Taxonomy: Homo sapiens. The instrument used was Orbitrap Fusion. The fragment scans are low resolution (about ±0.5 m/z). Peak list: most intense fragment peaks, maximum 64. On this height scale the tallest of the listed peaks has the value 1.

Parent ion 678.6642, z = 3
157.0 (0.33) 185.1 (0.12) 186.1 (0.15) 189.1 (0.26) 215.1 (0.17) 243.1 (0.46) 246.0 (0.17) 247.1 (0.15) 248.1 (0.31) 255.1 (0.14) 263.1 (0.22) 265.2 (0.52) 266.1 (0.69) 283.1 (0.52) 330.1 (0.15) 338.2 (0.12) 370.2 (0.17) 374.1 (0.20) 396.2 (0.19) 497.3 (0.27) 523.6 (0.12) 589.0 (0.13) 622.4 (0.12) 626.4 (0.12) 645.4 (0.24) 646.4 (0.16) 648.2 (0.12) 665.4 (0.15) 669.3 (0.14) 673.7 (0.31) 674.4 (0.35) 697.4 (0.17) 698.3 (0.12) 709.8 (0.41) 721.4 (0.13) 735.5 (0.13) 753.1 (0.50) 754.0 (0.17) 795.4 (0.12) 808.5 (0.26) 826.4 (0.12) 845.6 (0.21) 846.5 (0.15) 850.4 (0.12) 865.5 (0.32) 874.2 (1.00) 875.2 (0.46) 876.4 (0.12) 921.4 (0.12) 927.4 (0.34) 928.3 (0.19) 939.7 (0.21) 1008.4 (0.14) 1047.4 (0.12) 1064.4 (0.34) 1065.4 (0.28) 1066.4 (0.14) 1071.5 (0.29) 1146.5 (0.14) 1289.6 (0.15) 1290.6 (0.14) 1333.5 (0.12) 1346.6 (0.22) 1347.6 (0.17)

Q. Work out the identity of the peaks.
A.
mz,ion
283.1,y2 +QK[Label:13C(6)15N(2)]
396.2,y3 +I
497.3,y4 +T
626.4,y5 +E
697.4,y6 +A
826.4,y7 +E
927.4,y8 +T
1064.4,y9 +H
1289.6,y11 +PQ
645.4,y11²⁺
1346.6,y12 +G
673.7,y12²⁺
709.8,y13²⁺ +A
753.1,y14²⁺ +S
845.6,y16²⁺ +GQ
874.2,y17²⁺ +G
939.7,y18²⁺ +M
157.0,b2 +GV
669.3,b14²⁺
265.2,y2-H2O
1047.4,y9-NH3
374.1,a5
928.3,y8 13C
1065.4,y9 13C
1290.6,y11 13C
1347.6,y12 13C

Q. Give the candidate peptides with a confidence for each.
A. GVMGGQSAGPQHTEAETIQK[Label:13C(6)15N(2)] (prob. 99%)